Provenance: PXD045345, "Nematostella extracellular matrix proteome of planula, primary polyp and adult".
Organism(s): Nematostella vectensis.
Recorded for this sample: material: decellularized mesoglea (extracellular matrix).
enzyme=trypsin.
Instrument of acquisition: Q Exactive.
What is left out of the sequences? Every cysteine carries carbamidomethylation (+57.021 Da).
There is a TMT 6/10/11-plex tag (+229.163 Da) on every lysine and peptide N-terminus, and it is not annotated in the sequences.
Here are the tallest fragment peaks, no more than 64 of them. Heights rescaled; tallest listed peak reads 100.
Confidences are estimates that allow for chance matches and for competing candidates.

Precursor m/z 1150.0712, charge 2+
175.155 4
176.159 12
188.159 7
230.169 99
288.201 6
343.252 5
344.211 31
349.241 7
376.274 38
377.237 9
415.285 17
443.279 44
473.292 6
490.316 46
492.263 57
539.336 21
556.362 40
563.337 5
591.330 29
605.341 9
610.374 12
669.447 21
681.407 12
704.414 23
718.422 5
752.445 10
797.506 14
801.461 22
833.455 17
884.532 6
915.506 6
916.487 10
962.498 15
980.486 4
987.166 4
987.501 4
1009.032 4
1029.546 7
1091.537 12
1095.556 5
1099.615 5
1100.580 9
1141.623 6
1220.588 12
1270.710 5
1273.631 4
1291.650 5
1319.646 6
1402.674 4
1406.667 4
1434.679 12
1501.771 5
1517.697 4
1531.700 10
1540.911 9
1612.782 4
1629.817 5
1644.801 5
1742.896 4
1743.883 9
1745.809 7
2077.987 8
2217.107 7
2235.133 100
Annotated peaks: 376.274 [y1] | 490.316 [y2] | 605.341 [y3] | 718.422 [y4] | 980.486 [y6] | 377.237 [b1] | 492.263 [b2] | 591.330 [b3] | 704.414 [b4] | 833.455 [b5] | 962.498 [b6] | 1091.537 [b7] | 1220.588 [b8] | 1319.646 [b9] | 1434.679 [b10] | 473.292 [y2-NH3] | 801.461 [y5-CH4SO] | 916.487 [y6-CH4SO] | 1273.631 [y9-CH4SO] | 1402.674 [y10-CH4SO] | 1644.801 [y12-CH4SO] | 1743.883 [y13-CH4SO] | 349.241 [a1] | 563.337 [a3] | 1291.650 [a9] | 230.169 [tag ion]
Call: FDVIEEEEVDM[+15.9949]IDNK
How sure: 0.99
Not ruled out: none close
Molecular formula: C94[13C]8H161N19[15N]2O36S; Theoretical neutral mass: 2298.1343 Da; Intensity explained: 49%; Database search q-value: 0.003; Organism: Nematostella vectensis